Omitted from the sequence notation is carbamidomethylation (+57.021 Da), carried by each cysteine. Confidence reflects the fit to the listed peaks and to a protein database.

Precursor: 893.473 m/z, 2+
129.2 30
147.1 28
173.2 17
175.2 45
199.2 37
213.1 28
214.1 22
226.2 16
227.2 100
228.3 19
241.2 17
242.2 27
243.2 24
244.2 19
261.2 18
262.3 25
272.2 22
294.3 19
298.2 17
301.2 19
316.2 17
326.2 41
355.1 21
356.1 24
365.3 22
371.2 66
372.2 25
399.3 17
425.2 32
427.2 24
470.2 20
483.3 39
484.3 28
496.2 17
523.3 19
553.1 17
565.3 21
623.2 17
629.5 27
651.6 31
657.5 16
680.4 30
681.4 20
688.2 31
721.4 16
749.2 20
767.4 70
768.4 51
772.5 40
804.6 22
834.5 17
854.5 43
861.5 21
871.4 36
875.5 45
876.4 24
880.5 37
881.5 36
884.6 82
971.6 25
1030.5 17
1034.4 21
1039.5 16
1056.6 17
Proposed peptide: IEQIFVNAPAGW[+31.9898]RPR - 0.85; alternatively something unlisted - 0.15
Modifications: dioxidation on W12
Elemental formula: C81H124N24O22
Share of listed intensity explained: 19%
Stretches of unproven order: I1-E2, I4-V6, N7-A8, P9-R13
Fragment matches:
129.2 30 unknown
147.1 28 unknown
173.2 17 unknown
175.2 45 y(1)
199.2 37 unknown
213.1 28 unknown
214.1 22 unknown
226.2 16 unknown
227.2 100 unknown
228.3 19 unknown
241.2 17 unknown
242.2 27 unknown
243.2 24 unknown
244.2 19 unknown
261.2 18 unknown
262.3 25 unknown
272.2 22 y(2)
294.3 19 unknown
298.2 17 unknown
301.2 19 unknown
316.2 17 unknown
326.2 41 unknown
355.1 21 unknown
356.1 24 unknown
365.3 22 unknown
371.2 66 b(3)
372.2 25 unknown
399.3 17 unknown
425.2 32 unknown
427.2 24 unknown
470.2 20 unknown
483.3 39 unknown
484.3 28 unknown
496.2 17 unknown
523.3 19 unknown
553.1 17 unknown
565.3 21 unknown
623.2 17 unknown
629.5 27 y(4)-NH3
651.6 31 unknown
657.5 16 unknown
680.4 30 unknown
681.4 20 unknown
688.2 31 unknown
721.4 16 unknown
749.2 20 unknown
767.4 70 unknown
768.4 51 unknown
772.5 40 y(13) 2+
804.6 22 unknown
834.5 17 unknown
854.5 43 unknown
861.5 21 unknown
871.4 36 y(7)
875.5 45 unknown
876.4 24 unknown
880.5 37 unknown
881.5 36 unknown
884.6 82 parent-H2O 2+
971.6 25 unknown
1030.5 17 unknown
1034.4 21 unknown
1039.5 16 y(9)-NH3
1056.6 17 y(9)

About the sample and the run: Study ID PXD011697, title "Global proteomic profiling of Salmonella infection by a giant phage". Conditions of this sample: organism: Salmonella enterica serovar Typhimurium; material: cells; medium: M9CA medium with glucose. Proteins were subjected to digestion with trypsin. MS/MS acquired on Orbitrap Fusion Lumos. Fragment masses are of low resolution, good to about 0.5 m/z.